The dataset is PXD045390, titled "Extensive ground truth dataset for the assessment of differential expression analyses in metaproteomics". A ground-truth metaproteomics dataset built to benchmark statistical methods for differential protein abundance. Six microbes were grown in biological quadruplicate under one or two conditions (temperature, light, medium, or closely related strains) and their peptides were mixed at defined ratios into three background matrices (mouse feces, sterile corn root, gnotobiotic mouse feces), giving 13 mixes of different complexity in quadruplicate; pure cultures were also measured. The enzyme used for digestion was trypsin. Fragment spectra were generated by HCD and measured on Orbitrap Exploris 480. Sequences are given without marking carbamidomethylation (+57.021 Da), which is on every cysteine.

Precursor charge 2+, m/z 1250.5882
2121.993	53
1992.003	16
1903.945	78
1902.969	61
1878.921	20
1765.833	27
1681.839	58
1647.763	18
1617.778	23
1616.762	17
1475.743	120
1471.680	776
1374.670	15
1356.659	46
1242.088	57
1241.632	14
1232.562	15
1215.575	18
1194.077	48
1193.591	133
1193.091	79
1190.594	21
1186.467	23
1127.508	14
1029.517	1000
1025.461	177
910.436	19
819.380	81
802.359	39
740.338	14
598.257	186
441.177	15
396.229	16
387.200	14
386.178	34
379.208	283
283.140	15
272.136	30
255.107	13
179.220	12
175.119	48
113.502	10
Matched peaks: 175.119 y1 +R; 379.208 y3 +FG; 819.380 y7; 1029.517 y9 +PL; 1215.575 y11 +AD; 1475.743 y13 +FI; 1647.763 y15 +GD; 1902.969 y18 +AAL; 1193.091 y22^2+; 272.136 b2 +DR; 386.178 b3 +N; 598.257 b5 +PD; 740.338 b7 +AA; 910.436 b9 +LG; 1025.461 b10 +D; 1356.659 b13 +FIA; 1471.680 b14 +D; 1681.839 b16 +PL; 2121.993 b20; 802.359 y7-NH3; 1127.508 y10-NH3; 255.107 b2-NH3; 1242.088 precursor-NH3^2+; 441.177 int(PPMD); 1193.591 y22^2+ isotope
Interpretation: DRNPDAALGDFIADPLPPMDFGR
Probability correct: 90%
Alternative assignments: -
Modifications: none | Precursor mass error: -9.4 ppm | Explained intensity: 90% | Order taken from the database: P4-D5, F11-I12, P15-L16, P17-D20, F21-G22